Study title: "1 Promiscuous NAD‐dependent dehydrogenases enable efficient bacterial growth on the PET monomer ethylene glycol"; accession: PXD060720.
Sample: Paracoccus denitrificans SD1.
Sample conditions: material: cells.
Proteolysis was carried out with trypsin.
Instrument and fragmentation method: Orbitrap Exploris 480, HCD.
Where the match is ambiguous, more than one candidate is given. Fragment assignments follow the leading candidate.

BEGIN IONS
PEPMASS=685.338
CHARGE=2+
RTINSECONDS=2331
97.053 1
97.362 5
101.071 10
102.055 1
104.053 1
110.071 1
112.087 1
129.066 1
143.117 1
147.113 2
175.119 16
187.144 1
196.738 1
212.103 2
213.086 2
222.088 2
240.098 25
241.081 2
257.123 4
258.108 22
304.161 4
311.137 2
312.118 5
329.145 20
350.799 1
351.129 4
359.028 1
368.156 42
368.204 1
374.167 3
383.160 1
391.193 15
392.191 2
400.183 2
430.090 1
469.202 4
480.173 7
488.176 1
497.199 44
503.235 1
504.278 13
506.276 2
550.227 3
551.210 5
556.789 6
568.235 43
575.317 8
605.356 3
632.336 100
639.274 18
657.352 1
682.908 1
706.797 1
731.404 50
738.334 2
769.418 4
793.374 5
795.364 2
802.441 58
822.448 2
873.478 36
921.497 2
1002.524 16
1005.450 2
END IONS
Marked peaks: {"101.071": "immonium Q", "102.055": "immonium E", "112.087": "immonium R-NH3", "129.066": "internal-GA", "175.119": "y1", "212.103": "a2", "222.088": "b2-H2O", "240.098": "b2", "257.123": "internal-QQ", "258.108": "internal-QE", "304.161": "y2", "311.137": "internal-QEA-H2O", "329.145": "internal-QEA", "351.129": "b3-NH3", "368.156": "b3", "374.167": "y3-NH3", "391.193": "y3", "400.183": "internal-QEAA", "469.202": "a4", "480.173": "b4-NH3", "497.199": "b4", "504.278": "y4", "550.227": "b5-H2O", "551.210": "b5-NH3", "556.789": "y11-H2O++", "568.235": "b5", "575.317": "y5", "632.336": "y6", "639.274": "b6", "731.404": "y7", "738.334": "b7", "795.364": "b8", "802.441": "y8", "873.478": "y9", "1002.524": "y10"}
Call: [Gln->pyro-Glu]-QQQEAAVGALSER
Confidence in the match: 99%
Calculated mass: 1368.6634 Da
Explained intensity: 91%
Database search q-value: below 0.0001
Protein match: ATP synthase subunit delta (atpH, A1B8N7)
Residues whose order the peaks leave open: Q1-Q2